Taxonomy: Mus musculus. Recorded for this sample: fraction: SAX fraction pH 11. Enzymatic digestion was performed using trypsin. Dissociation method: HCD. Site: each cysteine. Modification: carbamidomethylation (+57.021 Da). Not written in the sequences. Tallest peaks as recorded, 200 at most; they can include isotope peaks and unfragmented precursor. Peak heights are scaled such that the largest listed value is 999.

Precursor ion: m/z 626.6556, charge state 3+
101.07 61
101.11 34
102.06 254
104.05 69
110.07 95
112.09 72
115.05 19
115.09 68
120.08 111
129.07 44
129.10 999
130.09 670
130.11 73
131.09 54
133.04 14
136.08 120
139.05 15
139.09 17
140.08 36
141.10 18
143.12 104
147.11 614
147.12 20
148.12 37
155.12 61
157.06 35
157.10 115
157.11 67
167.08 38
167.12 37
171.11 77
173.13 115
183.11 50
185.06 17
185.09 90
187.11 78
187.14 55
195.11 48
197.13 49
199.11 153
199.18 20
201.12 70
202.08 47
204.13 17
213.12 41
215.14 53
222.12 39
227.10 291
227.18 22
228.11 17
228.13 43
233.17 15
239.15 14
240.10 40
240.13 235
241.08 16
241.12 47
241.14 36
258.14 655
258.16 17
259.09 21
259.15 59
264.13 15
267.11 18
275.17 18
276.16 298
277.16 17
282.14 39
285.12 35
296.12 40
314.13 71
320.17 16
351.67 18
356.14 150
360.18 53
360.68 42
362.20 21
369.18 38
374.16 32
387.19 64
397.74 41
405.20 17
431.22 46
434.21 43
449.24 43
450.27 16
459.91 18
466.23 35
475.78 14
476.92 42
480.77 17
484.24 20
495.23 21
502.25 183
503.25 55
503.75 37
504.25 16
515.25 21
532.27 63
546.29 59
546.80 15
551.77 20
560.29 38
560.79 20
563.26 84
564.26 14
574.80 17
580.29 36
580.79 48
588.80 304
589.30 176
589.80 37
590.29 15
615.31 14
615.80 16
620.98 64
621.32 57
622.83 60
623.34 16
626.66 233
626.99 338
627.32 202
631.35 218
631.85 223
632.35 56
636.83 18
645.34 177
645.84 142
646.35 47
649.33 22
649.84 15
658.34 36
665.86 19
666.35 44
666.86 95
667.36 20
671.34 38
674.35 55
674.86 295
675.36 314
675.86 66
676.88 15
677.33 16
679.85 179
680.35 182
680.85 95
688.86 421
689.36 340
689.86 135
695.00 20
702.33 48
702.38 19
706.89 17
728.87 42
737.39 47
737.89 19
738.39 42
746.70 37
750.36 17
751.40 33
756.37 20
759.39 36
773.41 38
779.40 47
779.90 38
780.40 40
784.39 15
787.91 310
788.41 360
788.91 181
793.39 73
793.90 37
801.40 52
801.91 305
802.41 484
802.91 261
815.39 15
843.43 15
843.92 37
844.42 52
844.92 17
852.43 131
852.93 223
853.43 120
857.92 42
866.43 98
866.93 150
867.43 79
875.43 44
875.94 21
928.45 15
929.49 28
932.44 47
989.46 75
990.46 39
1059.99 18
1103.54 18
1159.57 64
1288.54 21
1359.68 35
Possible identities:
  RYNERVMGLGLSPEEK | 99%
Mods: none
Molecular formula: C80H132N24O26S
Calculated monoisotopic mass: 1876.9465 Da
Source protein: Apoptosis-inducing factor 1, mitochondrial (Aifm1, Q9Z0X1)
Position in protein: 93-108
Protein's organism: Mus musculus
Observed mass: 1876.945 Da
Order not shown by the fragments: R1-Y2, V6-M7
Peak assignments: 129.10 = y1-H2O, 130.09 = y1-NH3, 258.14 = y2-H2O, 147.11 = y1, 802.41 = b14++ isotope, 688.86 = b12++, 689.36 = b12++ isotope, 626.99 = precursor+++ isotope, 801.91 = b14++, 588.80 = b10++, 276.16 = y2, 227.10 = PE internal, 802.91 = b14++ 2nd isotope, 102.06 = imm. E, 626.66 = precursor+++, 852.93 = y15-H2O++ isotope, 627.32 = precursor+++ 2nd isotope, 502.25 = y4, 680.35 = b12-H2O++ isotope, 679.85 = b12-H2O++, 645.34 = b11++, 589.30 = b10++ isotope, 199.11 = PE-CO internal, 356.14 = PEE internal, 866.93 = b15++ isotope, 645.84 = b11++ isotope, 689.86 = b12++ 2nd isotope, 852.43 = y15-H2O++, 136.08 = imm. Y, 853.43 = y15-H2O++ 2nd isotope, 173.13 = LS-CO internal, 157.10 = SP-CO internal, 143.12 = GL-CO internal, 866.43 = b15++, 680.85 = b12-H2O++ 2nd isotope, 185.09 = SP internal, 563.26 = b4, 867.43 = b15++ 2nd isotope, 171.11 = GL internal, 989.46 = b8-NH3, 130.11 = y1-H2O isotope, 793.39 = b14-NH3++, 112.09 = imm. R-NH3, 314.13 = SPE internal, 201.12 = LS internal, 104.05 = imm. M, 1159.57 = b10-NH3, 387.19 = y3-H2O, 620.98 = precursor-NH3+++, 259.15 = y2-H2O isotope, 621.32 = precursor-NH3+++ isotope, 503.25 = y4 isotope, 131.09 = y1-NH3 isotope, 360.18 = b5++, 801.40 = b6-NH3, 183.11 = LS-H2O internal, 702.33 = b5-NH3, 580.79 = b10-NH3++ isotope, 737.39 = b13++, 646.35 = b11++ 2nd isotope, 932.44 = b7-NH3, 228.13 = GLG internal, 434.21 = b3, 728.87 = b13-NH3++, 360.68 = b5++ isotope, 857.92 = b15-NH3++, 296.12 = SPE-H2O internal, 990.46 = b8-NH3 isotope, 560.29 = b9++, 167.08 = SP-H2O internal, 589.80 = b10++ 2nd isotope, 148.12 = y1 isotope, 793.90 = b14-NH3++ isotope, 503.75 = b8++, 580.29 = b10-NH3++, 759.39 = y7, 1359.68 = b12-NH3, 466.23 = b7-H2O++, 101.11 = imm. K, 929.49 = y9, 259.09 = EE internal, 495.23 = b8-NH3++, 560.79 = b9++ isotope, 551.77 = b9-NH3++, 484.24 = y4-H2O, 737.89 = b13++ isotope, 351.67 = b5-NH3++, 636.83 = b11-NH3++, 277.16 = y2 isotope, 405.20 = y3, 228.11 = PE internal isotope, 320.17 = b2, 241.08 = EE-H2O internal, 504.25 = b8++ isotope, 649.84 = y12-NH3++, 564.26 = b4 isotope